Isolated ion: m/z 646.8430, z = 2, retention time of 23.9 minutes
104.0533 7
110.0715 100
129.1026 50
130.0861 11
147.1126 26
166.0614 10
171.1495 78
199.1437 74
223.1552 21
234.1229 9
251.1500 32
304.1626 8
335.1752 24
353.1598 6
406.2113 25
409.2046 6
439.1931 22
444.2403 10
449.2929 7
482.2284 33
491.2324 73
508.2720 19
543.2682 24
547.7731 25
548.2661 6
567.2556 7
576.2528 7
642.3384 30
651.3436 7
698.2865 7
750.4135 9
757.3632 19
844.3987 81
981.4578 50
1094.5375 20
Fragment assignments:
m/z 147.1126: y1
m/z 335.1752: y3
m/z 406.2113: y4
m/z 543.2682: y5
m/z 642.3384: y6
m/z 757.3632: y7
m/z 844.3987: y8
m/z 981.4578: y9
m/z 491.2324: y9++
m/z 1094.5375: y10
m/z 547.7731: y10++
m/z 199.1437: b2
m/z 449.2929: b4
m/z 651.3436: b6
m/z 750.4135: b7
m/z 444.2403: b8++
m/z 508.2720: b10++
m/z 129.1026: y1-H2O
m/z 130.0861: y1-NH3
m/z 482.2284: y9-H2O++
m/z 171.1495: a2
m/z 223.1552: int LH-CO
m/z 251.1500: int LH
m/z 439.1931: int HSDV
m/z 104.0533: imm M
m/z 110.0715: imm H
Proposed sequence: VVLHSDVHAGMK (99%)
Mods: none
Theoretical neutral mass: 1291.6707 Da
Mass error: +0.6 ppm
Intensity explained: 93%
Protein: Uncharacterized protein (DPMN_089093, A0A9D4KVR5)
Protein's organism: Dreissena polymorpha

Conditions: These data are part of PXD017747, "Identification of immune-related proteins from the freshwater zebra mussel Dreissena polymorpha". The analysed material came from Dreissena polymorpha. Proteolysis was carried out with trypsin. Which instrument? Q Exactive HF.